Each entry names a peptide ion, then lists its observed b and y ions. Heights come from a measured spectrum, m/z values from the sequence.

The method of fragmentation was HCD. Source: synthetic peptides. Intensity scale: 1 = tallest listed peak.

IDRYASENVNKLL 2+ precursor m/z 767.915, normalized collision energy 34
```text
132.102; 0.15 y1
245.186; 0.09 y2
373.281; 0.22 y3
385.219; 0.20 b3
475.222; 0.18 b8^2
487.324; 0.08 y4
524.757; 0.07 b9^2
619.320; 0.17 b5
645.826; 0.11 b11^2
702.367; 0.79 b12^2
706.352; 0.15 b6
711.373; 0.07 y12^2
835.394; 0.43 b7
949.437; 1.00 b8
1048.506; 0.57 b9
1162.549; 0.87 b10
1290.644; 0.26 b11
```

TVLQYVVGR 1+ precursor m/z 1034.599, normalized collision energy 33
```text
175.119; 1.00 y1
201.123; 0.29 b2
314.207; 0.26 b3
331.209; 0.26 y3
442.266; 0.48 b4
593.341; 0.27 y5
605.329; 0.52 b5
704.398; 0.29 b6
```

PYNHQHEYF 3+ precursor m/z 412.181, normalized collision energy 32
```text
166.086; 1.00 y1
256.616; 0.04 b4^2
261.123; 0.17 b2
320.646; 0.03 b5^2
329.150; 0.12 y2
389.175; 0.82 b6^2
430.688; 0.04 y6^2
453.696; 0.63 b7^2
512.225; 0.22 b4
535.228; 0.03 b8^2
640.284; 0.29 b5
777.343; 0.20 b6
906.385; 0.06 b7
```